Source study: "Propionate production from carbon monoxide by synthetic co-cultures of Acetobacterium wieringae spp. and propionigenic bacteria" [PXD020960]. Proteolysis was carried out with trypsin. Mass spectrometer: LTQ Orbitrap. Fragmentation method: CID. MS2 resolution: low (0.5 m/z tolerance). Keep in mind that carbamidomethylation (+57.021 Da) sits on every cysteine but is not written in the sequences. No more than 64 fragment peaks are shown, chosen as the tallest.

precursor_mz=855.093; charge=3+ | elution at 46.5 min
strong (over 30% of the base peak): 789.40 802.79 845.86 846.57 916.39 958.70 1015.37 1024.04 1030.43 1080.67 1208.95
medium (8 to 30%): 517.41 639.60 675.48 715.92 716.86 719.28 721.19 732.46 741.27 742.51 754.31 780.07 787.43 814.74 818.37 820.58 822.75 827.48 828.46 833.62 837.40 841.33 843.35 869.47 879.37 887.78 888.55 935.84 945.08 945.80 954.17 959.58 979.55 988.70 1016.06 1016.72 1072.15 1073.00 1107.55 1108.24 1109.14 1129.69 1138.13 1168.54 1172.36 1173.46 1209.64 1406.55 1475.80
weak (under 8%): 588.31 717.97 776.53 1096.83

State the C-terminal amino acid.
Lysine (K)

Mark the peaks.
ion	m/z
y10	846.57
y9	789.40
b15²⁺	802.79
y12	1030.43
b21²⁺	1024.04
b18²⁺	916.39
b25²⁺	1208.95
b22²⁺	1080.67
y10-H2O	828.46
y8	732.46
b20²⁺	988.70
y7	675.48
b19²⁺	945.08
b7	719.28
b23²⁺	1138.13
a11	1107.55
y5	517.41
y13	1129.69
y22²⁺	1096.83
y6	588.31

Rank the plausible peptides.
GGKEM[Oxidation]AEFGPDWIVAIGGGSALDAAK 0.99

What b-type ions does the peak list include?
b7, b15, b18, b19, b20, b21, b22, b23 and b25.